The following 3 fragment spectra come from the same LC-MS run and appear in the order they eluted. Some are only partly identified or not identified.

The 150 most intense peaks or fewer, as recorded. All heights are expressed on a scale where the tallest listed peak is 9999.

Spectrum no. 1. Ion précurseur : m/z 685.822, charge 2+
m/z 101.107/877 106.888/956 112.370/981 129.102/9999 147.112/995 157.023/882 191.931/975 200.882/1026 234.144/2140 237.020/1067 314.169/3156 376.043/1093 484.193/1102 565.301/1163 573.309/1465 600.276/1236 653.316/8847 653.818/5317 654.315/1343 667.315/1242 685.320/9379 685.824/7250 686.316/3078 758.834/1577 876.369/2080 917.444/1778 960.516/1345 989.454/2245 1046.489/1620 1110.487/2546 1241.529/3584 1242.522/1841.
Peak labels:
y1 147.112
y2 234.144
y5 565.301
y10 1110.487
y11 1241.529
b8 876.369
b9 989.454
y1-H2O 129.102
y10-CH4SO 1046.489
a1 101.107
p-CH4SO 2+ 653.316
p 2+ 685.320
p-CH4SO 2+ isotope 653.818
p-CH4SO 2+ 2nd isotope 654.315
p 2+ isotope 685.824
Leading candidate: KMEEESAALM[Oxidation]SK via the M+1 peak 99%
Matched intensity: 71%; Protein's organism: Blautia producta

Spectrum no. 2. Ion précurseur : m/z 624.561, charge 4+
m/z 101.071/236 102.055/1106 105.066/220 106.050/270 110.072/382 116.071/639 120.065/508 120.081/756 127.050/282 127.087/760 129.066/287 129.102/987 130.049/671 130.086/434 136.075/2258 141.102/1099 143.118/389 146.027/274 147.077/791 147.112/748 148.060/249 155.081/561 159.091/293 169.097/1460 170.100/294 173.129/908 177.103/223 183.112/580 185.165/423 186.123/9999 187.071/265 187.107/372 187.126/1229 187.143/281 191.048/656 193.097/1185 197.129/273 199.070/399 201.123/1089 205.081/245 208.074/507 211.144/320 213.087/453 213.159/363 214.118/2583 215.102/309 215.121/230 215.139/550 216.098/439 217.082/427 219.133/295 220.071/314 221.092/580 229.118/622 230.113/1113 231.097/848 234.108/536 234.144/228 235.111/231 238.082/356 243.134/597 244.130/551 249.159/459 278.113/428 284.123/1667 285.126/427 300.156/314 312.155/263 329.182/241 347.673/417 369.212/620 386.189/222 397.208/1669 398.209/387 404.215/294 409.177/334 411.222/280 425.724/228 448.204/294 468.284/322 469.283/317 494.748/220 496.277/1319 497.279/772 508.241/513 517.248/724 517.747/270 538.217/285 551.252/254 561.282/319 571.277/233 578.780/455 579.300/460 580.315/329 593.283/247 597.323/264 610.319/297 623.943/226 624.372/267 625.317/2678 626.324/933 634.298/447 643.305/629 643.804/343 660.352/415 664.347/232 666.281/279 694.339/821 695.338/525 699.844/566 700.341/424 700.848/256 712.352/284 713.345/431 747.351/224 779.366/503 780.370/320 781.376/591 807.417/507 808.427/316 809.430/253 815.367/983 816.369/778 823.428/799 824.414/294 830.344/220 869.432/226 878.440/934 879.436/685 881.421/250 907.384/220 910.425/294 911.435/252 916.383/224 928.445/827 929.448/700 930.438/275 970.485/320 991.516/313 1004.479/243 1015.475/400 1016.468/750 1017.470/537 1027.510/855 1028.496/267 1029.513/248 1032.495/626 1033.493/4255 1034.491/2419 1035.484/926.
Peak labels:
y1 147.112
y10 2+ 578.780
y10 3+ 386.189
y11 2+ 643.305
y12 2+ 699.844
y13 2+ 781.376
b2 129.066
y1-H2O 129.102
y1-NH3 130.086
y2-NH3 201.123
y11-H2O 2+ 634.298
a2 101.071
imm. E 102.055
imm. H 110.072
imm. Y 136.075
y11 2+ isotope 643.804
y12 2+ isotope 700.341
y12 2+ 2nd isotope 700.848
Leading candidate: AGYEQLASLYLETADQEKEHAK via the M+1 peak 65% or anything else 35%

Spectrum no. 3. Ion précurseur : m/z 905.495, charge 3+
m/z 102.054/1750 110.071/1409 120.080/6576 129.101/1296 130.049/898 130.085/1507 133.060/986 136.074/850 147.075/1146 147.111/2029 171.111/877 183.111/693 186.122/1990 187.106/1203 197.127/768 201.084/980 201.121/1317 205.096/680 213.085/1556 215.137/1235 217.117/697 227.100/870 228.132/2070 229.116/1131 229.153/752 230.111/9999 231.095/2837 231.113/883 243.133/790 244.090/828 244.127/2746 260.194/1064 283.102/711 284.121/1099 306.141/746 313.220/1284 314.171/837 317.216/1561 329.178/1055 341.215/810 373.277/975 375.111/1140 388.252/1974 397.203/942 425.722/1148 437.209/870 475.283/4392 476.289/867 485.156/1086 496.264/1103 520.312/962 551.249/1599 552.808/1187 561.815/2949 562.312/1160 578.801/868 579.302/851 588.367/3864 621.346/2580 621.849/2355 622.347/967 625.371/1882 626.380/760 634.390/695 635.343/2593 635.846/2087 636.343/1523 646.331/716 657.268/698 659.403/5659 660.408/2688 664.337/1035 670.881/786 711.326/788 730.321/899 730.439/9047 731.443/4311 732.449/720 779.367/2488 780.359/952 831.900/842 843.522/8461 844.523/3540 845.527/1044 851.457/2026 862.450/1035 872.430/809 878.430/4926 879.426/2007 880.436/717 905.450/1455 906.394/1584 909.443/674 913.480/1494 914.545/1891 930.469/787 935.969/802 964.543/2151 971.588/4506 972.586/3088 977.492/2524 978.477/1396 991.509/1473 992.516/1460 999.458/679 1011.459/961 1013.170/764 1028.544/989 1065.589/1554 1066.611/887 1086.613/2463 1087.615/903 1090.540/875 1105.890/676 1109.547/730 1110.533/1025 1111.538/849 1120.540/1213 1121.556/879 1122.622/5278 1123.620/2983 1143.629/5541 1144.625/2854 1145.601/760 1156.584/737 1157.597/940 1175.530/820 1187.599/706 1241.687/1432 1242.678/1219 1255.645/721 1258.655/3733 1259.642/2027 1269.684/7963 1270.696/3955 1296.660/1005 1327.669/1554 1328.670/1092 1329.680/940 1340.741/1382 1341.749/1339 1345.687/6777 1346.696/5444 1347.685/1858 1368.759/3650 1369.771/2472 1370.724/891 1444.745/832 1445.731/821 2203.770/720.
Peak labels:
y1 147.111
y2 260.194
y3 317.216
y4 388.252
y5 475.283
y6 588.367
y7 659.403
y8 730.439
y9 843.522
y10 914.545
y11 971.588
y12 1086.613
y13 1143.629
y14 1258.655
y15 1345.687
y16 1444.745
b2 171.111
b3 228.132
b4 341.215
b7 625.371
b9 851.457
b10 964.543
b11 1065.589
b12 1122.622
b12 2+ 561.815
b13 1269.684
b13 2+ 635.343
b14 1368.759
b20 2+ 935.969
y1-H2O 129.101
y1-NH3 130.085
y15-H2O 1327.669
y15-H2O 2+ 664.337
b12-H2O 2+ 552.808
a4 313.220
a13 1241.687
LS-H2O internal 183.111
VS internal 187.106
LT-H2O internal 197.127
LS internal 201.121
GF internal 205.096
LT internal 215.137
PE internal 227.100
EL internal 243.133
DGA internal 244.090
TGF internal 306.141
LSAG internal 329.178
SDGD internal 375.111
imm. E 102.054
imm. F 120.080
y5 isotope 476.289
b12 2+ isotope 562.312
b7 isotope 626.380
b13 2+ isotope 635.846
b13 2+ 2nd isotope 636.343
y7 isotope 660.408
y8 isotope 731.443
y8 2nd isotope 732.449
y9 isotope 844.523
y9 2nd isotope 845.527
y11 isotope 972.586
y12 isotope 1087.615
b12 isotope 1123.620
y13 isotope 1144.625
b13 isotope 1270.696
y15-H2O isotope 1328.670
y15-H2O 2nd isotope 1329.680
y15 isotope 1346.696
b14 isotope 1369.771
Leading candidate: LGGLGARPELTGFVSDGDGALAALSAGLK via the M+1 peak 99%
Matched intensity: 62%; Protein's organism: Blautia producta

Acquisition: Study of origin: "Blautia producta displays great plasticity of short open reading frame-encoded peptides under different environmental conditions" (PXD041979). The sample under study is from Blautia producta ATCC 27340 = DSM 2950. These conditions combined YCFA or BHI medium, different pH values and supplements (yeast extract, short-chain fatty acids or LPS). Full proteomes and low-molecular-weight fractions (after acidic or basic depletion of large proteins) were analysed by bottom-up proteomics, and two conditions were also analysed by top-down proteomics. Recorded for this sample: strain: DSM 2950; genome: CP039126; material: cells; time: exponential phase; medium: YCFA; extract: low-molecular-weight fraction, basic depletion (ACN/TEAB). Digested with trypsin. Fragmentation technique: HCD.